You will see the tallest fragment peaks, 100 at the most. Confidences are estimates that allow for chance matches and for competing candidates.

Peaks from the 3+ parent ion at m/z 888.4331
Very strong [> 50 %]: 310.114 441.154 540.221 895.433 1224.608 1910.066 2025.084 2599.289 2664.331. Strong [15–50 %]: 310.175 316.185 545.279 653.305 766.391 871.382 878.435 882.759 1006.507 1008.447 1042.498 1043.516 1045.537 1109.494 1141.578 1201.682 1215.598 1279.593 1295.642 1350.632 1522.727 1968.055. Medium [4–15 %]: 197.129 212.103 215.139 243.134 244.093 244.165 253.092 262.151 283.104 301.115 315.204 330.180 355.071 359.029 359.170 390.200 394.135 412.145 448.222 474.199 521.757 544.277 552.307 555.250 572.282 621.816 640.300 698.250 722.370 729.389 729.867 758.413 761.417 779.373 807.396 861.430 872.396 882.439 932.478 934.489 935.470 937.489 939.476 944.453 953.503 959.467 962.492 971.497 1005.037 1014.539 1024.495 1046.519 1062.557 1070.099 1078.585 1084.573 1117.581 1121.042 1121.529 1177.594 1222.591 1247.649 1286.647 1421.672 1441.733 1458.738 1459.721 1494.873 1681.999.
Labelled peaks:
310.175  y2
552.307  y4
871.382  y7
1008.447  y8
1109.494  y9
555.250  y9²⁺
1222.591  y10
1279.593  y11
640.300  y11²⁺
1350.632  y12
1421.672  y13
1522.727  y14
1062.557  y19²⁺
1177.594  y21²⁺
310.114  b2
441.154  b3
540.221  b4
653.305  b5
766.391  b6
895.433  b7
448.222  b7²⁺
1042.498  b8
521.757  b8²⁺
1141.578  b9
621.816  b10²⁺
1441.733  b13
1121.042  b20²⁺
944.453  y8-CH4SO
1215.598  y11-CH4SO
1024.495  b8-H2O
1224.608  b10-H2O
1295.642  b11-H2O
882.439  precursor-H2O³⁺
882.759  precursor-NH3³⁺
197.129  IT-H2O internal
215.139  IT internal
243.134  LE internal
390.200  LEF internal
Match: DH[+57.0215]MVLLEFVTAAGITHGM[+15.9949]DELYK
Chance of being right: 0.30
Could also be: D[+57.0215]HMVLLEFVTAAGITHGM[+15.9949]DELYK [0.20]; [+57.0215]-DHMVLLEFVTAAGITHGM[+15.9949]DELYK [0.20]
These differ only in where the modification sits.
Measured neutral mass: 2662.277 Da

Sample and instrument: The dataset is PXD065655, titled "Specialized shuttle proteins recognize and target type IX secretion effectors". In terms of species, the sample is from Flavobacterium johnsoniae. Recorded for this sample: strain: CJ1827 (streptomycin-resistant derivative of ATCC 17061); material: cell lysate; medium: Casitone Yeast Extract (CYE); extract: anti-GFP co-immunoprecipitation after DSSO cross-linking. The digestion used trypsin. Spectra from Q Exactive Plus. Where isotope peaks gave a fragment's charge, it was converted to its singly charged m/z.